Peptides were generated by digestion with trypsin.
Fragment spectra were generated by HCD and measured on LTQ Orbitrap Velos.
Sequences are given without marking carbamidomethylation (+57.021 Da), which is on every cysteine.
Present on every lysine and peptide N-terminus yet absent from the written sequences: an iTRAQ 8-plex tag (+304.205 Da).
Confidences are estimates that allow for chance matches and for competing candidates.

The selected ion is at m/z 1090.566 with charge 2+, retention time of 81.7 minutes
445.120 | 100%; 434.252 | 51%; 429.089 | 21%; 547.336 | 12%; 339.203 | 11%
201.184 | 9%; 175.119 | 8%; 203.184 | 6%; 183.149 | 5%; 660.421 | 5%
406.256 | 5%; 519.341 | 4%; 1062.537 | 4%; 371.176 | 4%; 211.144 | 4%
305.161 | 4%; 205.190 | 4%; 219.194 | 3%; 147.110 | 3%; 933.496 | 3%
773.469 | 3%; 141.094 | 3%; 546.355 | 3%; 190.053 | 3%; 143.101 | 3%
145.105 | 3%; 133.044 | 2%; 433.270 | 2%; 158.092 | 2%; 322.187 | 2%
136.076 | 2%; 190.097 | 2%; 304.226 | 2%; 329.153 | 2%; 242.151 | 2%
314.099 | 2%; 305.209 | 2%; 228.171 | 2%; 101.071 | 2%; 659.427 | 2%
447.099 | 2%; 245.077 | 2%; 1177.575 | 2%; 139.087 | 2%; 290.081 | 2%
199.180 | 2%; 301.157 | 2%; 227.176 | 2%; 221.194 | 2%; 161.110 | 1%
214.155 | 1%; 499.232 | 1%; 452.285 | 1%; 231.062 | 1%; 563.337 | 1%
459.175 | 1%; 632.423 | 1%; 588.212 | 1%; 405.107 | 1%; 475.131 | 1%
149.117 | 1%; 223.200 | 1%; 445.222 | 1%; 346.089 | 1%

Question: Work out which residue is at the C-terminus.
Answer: Arginine (R)

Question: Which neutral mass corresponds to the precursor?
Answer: The expression (m/z − 1.00728) × 2 evaluates to 2179.117 Da.

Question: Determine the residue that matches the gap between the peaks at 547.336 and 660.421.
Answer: They sit 113.085 apart, and that matches leucine or isoleucine (L/I) (residue mass 113.084).

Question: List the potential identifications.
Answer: EIILDDDECPLQIFR (prob. 99%)

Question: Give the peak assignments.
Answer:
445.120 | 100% n/a; 434.252 | 51% b1; 429.089 | 21% n/a; 547.336 | 12% b2; 339.203 | 11% PLQ internal
201.184 | 9% n/a; 175.119 | 8% y1; 203.184 | 6% n/a; 183.149 | 5% n/a; 660.421 | 5% b3
406.256 | 5% a1; 519.341 | 4% a2; 1062.537 | 4% y8; 371.176 | 4% CPL internal; 211.144 | 4% n/a
305.161 | 4% y2-NH3; 205.190 | 4% n/a; 219.194 | 3% n/a; 147.110 | 3% n/a; 933.496 | 3% y7
773.469 | 3% y6; 141.094 | 3% n/a; 546.355 | 3% n/a; 190.053 | 3% n/a; 143.101 | 3% n/a
145.105 | 3% n/a; 133.044 | 2% imm(C(cam)); 433.270 | 2% n/a; 158.092 | 2% y1-NH3; 322.187 | 2% y2
136.076 | 2% n/a; 190.097 | 2% n/a; 304.226 | 2% n/a; 329.153 | 2% n/a; 242.151 | 2% n/a
314.099 | 2% n/a; 305.209 | 2% tag ion; 228.171 | 2% n/a; 101.071 | 2% imm(Q); 659.427 | 2% n/a
447.099 | 2% n/a; 245.077 | 2% n/a; 1177.575 | 2% y9; 139.087 | 2% n/a; 290.081 | 2% n/a
199.180 | 2% n/a; 301.157 | 2% n/a; 227.176 | 2% n/a; 221.194 | 2% n/a; 161.110 | 1% n/a
214.155 | 1% n/a; 499.232 | 1% CPLQ internal; 452.285 | 1% PLQI internal; 231.062 | 1% n/a; 563.337 | 1% y4
459.175 | 1% LDDD internal; 632.423 | 1% a3; 588.212 | 1% n/a; 405.107 | 1% DEC internal; 475.131 | 1% DDDE internal
149.117 | 1% n/a; 223.200 | 1% n/a; 445.222 | 1% n/a; 346.089 | 1% DDD internal